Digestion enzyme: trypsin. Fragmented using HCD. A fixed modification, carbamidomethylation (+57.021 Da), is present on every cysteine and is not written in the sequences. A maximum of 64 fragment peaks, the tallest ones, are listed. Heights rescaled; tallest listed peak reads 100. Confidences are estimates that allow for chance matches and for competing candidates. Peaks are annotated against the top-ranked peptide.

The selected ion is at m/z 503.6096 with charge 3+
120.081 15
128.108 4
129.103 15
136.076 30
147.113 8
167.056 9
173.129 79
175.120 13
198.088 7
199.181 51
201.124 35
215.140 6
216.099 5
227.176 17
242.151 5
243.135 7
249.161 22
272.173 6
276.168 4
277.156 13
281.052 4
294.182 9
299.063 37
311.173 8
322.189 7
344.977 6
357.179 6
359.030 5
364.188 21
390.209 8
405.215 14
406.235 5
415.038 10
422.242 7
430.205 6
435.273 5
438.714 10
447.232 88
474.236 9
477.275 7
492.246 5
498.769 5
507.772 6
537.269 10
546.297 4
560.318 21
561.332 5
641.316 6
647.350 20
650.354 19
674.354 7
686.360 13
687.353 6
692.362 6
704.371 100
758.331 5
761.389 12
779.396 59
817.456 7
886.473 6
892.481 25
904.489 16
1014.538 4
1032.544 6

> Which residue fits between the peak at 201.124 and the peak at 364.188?
Taking the difference yields 163.064, in agreement with tyrosine (Y), residue mass 163.063.

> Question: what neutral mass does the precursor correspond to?
That works out to 1507.807 Da: (m/z − 1.00728) × 3.

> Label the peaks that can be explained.
y1	175.120
y2	276.168
y3	390.209
y4	447.232
y5	560.318
y6	647.350
y7	704.371
y8	817.456
y9	904.489
y10	1032.544
b2	201.124
b3	364.188
b4	477.275
b6	692.362
y4-NH3	430.205
y7-H2O	686.360
y9-H2O	886.473
y10-H2O	1014.538
y10-H2O^2	507.772
b6-H2O	674.354
a2	173.129
internal QS-H2O	198.088
internal QS	216.099
internal IQ	242.151
internal IY-CO	249.161
internal IY	277.156
internal YIQ	405.215
internal YIQS	492.246
Y immonium	136.076

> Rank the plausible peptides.
1. SIYIQSIGSLGNTR (confidence 0.99)

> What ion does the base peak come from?
That peak, m/z 704.371, is y7: the last 7 residues (GSLGNTR), charge 1+.

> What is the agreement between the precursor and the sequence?
Error in ppm: +5.0 (calculated m/z 503.6071).

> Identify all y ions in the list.
y1, y2, y3, y4, y5, y6, y7, y8, y9 and y10.